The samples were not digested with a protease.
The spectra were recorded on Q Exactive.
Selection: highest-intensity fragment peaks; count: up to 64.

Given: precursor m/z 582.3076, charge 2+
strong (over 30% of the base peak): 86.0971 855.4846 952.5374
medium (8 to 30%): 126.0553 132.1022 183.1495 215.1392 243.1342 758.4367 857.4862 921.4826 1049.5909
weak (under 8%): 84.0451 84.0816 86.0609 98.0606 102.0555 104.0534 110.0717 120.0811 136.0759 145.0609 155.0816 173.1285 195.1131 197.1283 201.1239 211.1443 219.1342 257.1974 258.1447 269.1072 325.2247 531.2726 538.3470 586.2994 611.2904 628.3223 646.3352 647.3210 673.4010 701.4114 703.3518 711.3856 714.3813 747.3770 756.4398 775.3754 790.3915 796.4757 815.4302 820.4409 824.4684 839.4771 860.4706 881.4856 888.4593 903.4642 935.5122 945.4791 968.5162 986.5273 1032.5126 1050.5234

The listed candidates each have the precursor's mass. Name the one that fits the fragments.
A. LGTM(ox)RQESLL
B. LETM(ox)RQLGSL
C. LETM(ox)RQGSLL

B: LETM(ox)RQLGSL. Matched b and y ions by option: 4 for A, 12 for B and 9 for C.

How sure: very strong
Explained peaks:
* 84.0451 = imm(E-H2O)
* 86.0971 = imm(L/I)
* 102.0555 = imm(E)
* 104.0534 = imm(M)
* 132.1022 = y1+
* 201.1239 = y2-H2O+
* 215.1392 = a2+
* 219.1342 = y2+
* 243.1342 = b2+
* 258.1447 = y3-H2O+
* 647.3210 = b5+
* 673.4010 = y6+
* 747.3770 = a6+
* 756.4398 = y7-CH4SO+
* 775.3754 = b6+
* 820.4409 = y7+
* 824.4684 = b7-CH4SO+
* 857.4862 = y8-CH4SO+
* 860.4706 = a7+
* 881.4856 = b8-CH4SO+
* 888.4593 = b7+
* 903.4642 = y8-H2O+
* 921.4826 = y8+
* 945.4791 = b8+
* 968.5162 = b9-CH4SO+
* 986.5273 = y9-CH4SO+
* 1032.5126 = b9+
* 1050.5234 = y9+